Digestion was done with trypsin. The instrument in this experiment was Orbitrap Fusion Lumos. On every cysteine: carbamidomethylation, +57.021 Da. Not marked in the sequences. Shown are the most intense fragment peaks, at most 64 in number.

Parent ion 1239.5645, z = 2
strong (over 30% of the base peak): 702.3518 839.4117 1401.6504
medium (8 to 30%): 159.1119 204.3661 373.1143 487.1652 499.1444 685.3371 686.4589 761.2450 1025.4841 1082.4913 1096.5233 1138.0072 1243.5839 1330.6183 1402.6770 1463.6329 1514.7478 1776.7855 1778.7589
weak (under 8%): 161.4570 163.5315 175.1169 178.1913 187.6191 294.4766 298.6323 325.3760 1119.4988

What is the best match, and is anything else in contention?
SVQPCDNYIASFAWHPTSQNR - 0.99

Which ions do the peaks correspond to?
175.1169 [y1], 702.3518 [y6], 839.4117 [y7], 1025.4841 [y8], 1096.5233 [y9], 1243.5839 [y10], 1330.6183 [y11], 1401.6504 [y12], 1514.7478 [y13], 1082.4913 [y18++], 1776.7855 [b15], 685.3371 [y6-NH3], 1138.0072 [y19-NH3++], 159.1119 [a2], 373.1143 [PCD internal]

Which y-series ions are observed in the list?
y1, y6, y7, y8, y9, y10, y11, y12, y13 and y18.